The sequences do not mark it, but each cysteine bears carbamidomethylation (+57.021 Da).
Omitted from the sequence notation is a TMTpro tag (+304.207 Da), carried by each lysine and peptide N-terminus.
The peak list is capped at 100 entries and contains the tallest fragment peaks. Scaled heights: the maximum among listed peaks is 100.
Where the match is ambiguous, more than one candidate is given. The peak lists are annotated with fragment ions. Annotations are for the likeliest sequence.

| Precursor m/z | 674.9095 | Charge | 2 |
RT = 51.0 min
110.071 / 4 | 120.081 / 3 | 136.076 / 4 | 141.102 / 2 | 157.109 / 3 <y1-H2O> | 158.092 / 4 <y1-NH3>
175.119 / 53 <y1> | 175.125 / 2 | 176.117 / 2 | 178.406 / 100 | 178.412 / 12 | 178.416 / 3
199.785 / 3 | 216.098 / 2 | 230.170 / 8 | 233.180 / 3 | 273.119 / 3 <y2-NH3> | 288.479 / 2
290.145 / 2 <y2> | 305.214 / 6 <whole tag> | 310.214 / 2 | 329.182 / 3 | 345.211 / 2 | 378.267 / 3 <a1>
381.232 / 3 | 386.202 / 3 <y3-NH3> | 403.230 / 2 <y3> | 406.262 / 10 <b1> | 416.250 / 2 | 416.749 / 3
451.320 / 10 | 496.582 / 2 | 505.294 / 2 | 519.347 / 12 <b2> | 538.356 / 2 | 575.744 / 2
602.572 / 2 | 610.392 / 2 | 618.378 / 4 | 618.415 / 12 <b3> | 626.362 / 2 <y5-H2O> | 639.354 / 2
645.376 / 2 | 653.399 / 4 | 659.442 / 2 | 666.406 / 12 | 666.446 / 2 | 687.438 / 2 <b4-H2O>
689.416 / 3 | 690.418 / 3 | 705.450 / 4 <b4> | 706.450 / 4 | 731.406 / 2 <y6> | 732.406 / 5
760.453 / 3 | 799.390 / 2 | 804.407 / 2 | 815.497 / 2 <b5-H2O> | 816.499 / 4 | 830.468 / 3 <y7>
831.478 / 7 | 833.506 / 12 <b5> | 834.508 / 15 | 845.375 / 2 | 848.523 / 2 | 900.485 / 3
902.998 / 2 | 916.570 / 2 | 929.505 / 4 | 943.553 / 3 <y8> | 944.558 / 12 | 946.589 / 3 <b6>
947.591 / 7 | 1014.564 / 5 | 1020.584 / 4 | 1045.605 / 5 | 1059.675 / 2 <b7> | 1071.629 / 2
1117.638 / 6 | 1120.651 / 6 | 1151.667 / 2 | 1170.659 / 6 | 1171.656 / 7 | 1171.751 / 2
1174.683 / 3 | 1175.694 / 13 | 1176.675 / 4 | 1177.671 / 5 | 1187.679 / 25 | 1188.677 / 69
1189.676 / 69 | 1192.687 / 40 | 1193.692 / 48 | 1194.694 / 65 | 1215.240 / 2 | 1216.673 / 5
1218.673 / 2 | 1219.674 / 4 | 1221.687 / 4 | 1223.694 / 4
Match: TLVSQILDR (99%)
Modifications: only the fixed ones
Precursor error: -0.2 ppm
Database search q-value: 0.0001
Taxon: Homo sapiens
Measured neutral mass: 1347.804 Da
Residues the ladder does not order: none

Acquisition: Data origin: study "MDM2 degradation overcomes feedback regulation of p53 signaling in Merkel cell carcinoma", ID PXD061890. Taxonomy: Homo sapiens. The proteins had been digested by trypsin. The measurements used Orbitrap Fusion Lumos as the mass spectrometer and HCD for fragmentation.